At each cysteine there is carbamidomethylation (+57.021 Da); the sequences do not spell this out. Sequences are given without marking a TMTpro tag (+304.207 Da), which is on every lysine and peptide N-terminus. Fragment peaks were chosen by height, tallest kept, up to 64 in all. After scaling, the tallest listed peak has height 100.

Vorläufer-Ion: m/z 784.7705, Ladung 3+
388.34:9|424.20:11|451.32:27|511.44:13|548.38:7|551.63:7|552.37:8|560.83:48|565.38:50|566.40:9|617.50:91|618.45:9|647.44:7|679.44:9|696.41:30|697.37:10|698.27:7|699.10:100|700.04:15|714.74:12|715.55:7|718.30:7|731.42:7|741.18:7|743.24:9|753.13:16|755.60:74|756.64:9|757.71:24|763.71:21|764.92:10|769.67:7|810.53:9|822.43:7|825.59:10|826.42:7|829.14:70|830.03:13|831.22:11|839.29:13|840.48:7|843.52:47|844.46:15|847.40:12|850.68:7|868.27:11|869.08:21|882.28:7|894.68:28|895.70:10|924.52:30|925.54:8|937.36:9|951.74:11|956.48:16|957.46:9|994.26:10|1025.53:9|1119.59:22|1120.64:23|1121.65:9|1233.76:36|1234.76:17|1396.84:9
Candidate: SAAIYNPVIYIM[Oxidation]MNK
Certainty: 0.99
Mods: oxidation on M12
Precursor error: +0.8 ppm
From protein: Rhodopsin (RHO, P08100)
Position in protein: 297-311
Protein's organism: Homo sapiens
Order not fixed by the main ion series: S1-I4
What each peak is: y1 (451.32); b7²⁺ (511.44); y2-NH3 (548.38); b8²⁺ (560.83); y2 (565.38); y2 M+1 (566.40); b9²⁺ (617.50); b4 (647.44); y3-NH3 (679.44); y3 (696.41); y3 M+1 (697.37); b10²⁺ (699.10); b11²⁺ (755.60); b5 (810.53); b12²⁺ (829.14); y4 (843.52); y4 M+1 (844.46); b13²⁺ (894.68); b6 (924.52); b6 M+1 (925.54); b14²⁺ (951.74); y5 (956.48); y5 M+1 (957.46); y6 (1119.59); b8 (1120.64); b8 M+1 (1121.65); b9 (1233.76); b9 M+1 (1234.76); b10 (1396.84)

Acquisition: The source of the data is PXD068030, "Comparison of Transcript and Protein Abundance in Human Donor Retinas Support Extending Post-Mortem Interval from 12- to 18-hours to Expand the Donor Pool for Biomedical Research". The sample was obtained from Homo sapiens. Sample details: material: retina (macular punch inferior to fovea); mixed in multiplex: post-mortem interval 12 h and 18 h, 7 donors; fraction: high pH fraction 40% acetonitrile. The proteins underwent trypsin digestion. MS instrument: Orbitrap Eclipse | fragmentation: CID. Fragment tolerance: 0.5 m/z.